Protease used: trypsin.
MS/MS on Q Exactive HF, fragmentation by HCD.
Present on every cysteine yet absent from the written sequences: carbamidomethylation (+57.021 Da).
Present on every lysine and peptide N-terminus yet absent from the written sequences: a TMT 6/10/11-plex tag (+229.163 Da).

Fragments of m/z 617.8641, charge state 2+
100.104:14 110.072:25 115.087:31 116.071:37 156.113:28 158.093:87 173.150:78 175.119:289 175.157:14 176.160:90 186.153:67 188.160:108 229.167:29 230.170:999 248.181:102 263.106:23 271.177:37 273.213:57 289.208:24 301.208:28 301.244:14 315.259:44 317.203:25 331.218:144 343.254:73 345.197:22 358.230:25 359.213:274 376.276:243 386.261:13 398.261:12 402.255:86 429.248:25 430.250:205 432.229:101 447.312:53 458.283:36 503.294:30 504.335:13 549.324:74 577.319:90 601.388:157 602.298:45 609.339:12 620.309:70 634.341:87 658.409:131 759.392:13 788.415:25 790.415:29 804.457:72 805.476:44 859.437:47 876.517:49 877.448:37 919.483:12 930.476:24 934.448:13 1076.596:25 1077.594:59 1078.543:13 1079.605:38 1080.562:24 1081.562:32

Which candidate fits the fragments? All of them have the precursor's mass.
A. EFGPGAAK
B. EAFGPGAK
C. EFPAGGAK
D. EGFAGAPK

Answer: B
Compare the matched b and y ions: 6 for A, 12 for B, 7 for C and 6 for D.

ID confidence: 0.99
Fragment assignments: 376.276 (y1); 447.312 (y2); 504.335 (y3); 601.388 (y4); 658.409 (y5); 805.476 (y6); 876.517 (y7); 359.213 (b1); 430.250 (b2); 577.319 (b3); 634.341 (b4); 788.415 (b6); 331.218 (a1); 402.255 (a2); 549.324 (a3); 230.170 (whole tag)
Apparently also in the isolation window: SDTSIGSALR (2+), giving 175.119 (y1); 432.229 (b2); 503.294 (y5); 620.309 (b4); 790.415 (b6); 804.457 (y8); 877.448 (b7); 919.483 (y9)